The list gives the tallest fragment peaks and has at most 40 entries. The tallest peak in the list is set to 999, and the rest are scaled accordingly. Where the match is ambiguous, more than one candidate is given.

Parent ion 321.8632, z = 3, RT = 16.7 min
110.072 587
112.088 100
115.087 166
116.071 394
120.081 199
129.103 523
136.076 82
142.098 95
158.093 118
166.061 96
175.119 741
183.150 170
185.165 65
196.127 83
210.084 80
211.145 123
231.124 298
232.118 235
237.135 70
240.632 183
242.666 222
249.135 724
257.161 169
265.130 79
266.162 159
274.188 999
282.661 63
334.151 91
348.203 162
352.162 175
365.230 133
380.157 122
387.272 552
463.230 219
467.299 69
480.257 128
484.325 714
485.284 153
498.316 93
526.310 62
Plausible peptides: {"KHVDPLVR": "99%"}
Elemental formula: C43H74N14O11
Theoretical neutral mass: 962.5661 Da
Precursor mass error: +1.7 ppm
Intensity explained: 71%
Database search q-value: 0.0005
From protein: Thymosin beta (BOX15_Mlig018236g1, A0A267EH22)
Protein positions: 92-99
Observed mass: 962.568 Da
Specificity: one end was not made by the enzyme
Order taken from the database: K1-H2
Interpreted peaks:
ion	m/z
immonium H	110.072
immonium R-NH3	112.088
y1-NH3	158.093
y1	175.119
int(PL-CO)	183.150
int(PL)	211.145
b4-NH3(2+)	232.118
int(HV)	237.135
b4(2+)	240.632
y4(2+)	242.666
b2-NH3	249.135
y2-NH3	257.161
b2	266.162
y2	274.188
b3-NH3	348.203
int(HVD)	352.162
b3	365.230
y3	387.272
b4-NH3	463.230
y4-NH3	467.299
b4	480.257
y4	484.325

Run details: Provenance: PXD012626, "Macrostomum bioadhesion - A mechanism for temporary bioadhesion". Organism(s): Macrostomum lignano. Experimental condition: strain: DV1; material: tail tissue; extract: deglycosylated. Digestion: Lys-N. The spectra come from Q Exactive, and fragmentation was by HCD.